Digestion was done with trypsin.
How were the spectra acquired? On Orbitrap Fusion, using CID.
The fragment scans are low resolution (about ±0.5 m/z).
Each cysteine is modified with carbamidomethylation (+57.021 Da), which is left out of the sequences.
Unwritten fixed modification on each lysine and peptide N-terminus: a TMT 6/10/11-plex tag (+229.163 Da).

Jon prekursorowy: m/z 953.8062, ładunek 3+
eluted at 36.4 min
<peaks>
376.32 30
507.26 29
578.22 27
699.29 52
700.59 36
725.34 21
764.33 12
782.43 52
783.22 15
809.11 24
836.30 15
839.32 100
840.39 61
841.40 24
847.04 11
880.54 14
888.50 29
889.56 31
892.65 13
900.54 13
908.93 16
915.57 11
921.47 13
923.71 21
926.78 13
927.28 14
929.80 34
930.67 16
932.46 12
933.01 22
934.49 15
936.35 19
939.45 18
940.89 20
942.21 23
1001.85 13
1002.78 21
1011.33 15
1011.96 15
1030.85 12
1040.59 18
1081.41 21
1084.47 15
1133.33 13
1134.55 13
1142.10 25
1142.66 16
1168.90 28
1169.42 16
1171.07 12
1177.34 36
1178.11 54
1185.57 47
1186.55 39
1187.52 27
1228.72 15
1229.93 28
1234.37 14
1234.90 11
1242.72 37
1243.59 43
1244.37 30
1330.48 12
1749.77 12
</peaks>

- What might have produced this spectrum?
  NGQAVGTNTIGSSEACMLGGM(+15.99)AMK
Match probability: 0.95

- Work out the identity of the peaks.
    376.32 y(1)+
  507.26 y(2)+
  578.22 y(3)+
  699.29 b(5)+
  725.34 y(4)+
  764.33 y(5)-H2O+ or b(14)-H2O++
  782.43 y(5)+
  809.11 b(15)++
  839.32 y(6)+
  840.39 y(6)+ M+1
  934.49 y(7)-H2O+
  1001.85 y(17)++ or b(18)-H2O++
  1011.33 b(18)++
  1081.41 y(19)++
  1177.34 b(22)++
  1185.57 b(10)+
  1186.55 b(10)+ M+1
  1229.93 y(22)++
  1242.72 b(23)++ or b(11)+
  1243.59 y(9)+

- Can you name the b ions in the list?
  b5, b10, b15, b18 and b22.

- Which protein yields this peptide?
  Glutamate decarboxylase alpha (gadA, P58228), residues 115 to 138 (shared; other genes: 1).

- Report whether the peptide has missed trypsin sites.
  Zero.

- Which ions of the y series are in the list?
  y1, y2, y3, y4, y5, y6, y9, y19 and y22.